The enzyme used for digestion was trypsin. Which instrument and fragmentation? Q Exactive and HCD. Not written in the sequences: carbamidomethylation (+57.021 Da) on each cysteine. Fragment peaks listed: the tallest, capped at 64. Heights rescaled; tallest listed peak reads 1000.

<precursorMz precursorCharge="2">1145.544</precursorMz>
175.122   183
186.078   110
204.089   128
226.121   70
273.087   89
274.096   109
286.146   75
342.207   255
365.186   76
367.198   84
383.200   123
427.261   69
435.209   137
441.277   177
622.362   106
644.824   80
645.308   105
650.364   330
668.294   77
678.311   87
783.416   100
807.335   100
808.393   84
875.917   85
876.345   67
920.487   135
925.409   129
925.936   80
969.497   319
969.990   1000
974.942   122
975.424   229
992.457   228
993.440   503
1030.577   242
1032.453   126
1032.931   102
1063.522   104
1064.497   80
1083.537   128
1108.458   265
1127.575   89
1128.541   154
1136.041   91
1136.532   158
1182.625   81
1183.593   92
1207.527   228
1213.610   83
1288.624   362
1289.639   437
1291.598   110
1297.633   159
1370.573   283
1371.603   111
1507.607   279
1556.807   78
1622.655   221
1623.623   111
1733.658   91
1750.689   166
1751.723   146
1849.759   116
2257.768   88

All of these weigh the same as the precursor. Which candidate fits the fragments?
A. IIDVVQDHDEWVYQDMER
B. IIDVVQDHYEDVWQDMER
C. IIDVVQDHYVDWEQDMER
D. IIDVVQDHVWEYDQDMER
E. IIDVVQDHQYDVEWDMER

C. Matches among the b and y ions: 14 for A, 16 for B, 20 for C, 14 for D and 14 for E.

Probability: 99%
Peak annotations:
ion	m/z
y1	175.122
y3	435.209
y6	807.335
y8	1108.458
y9	1207.527
y10	1370.573
y11	1507.607
y12	1622.655
y13	1750.689
y14	1849.759
y14++	925.409
y15++	974.942
y16++	1032.453
b3	342.207
b4	441.277
b7	783.416
b8	920.487
b9	1083.537
b10	1182.625
b11	1297.633
y2-H2O	286.146
y7-H2O	975.424
y13-NH3	1733.658
precursor-H2O++	1136.532
internal IDVV	427.261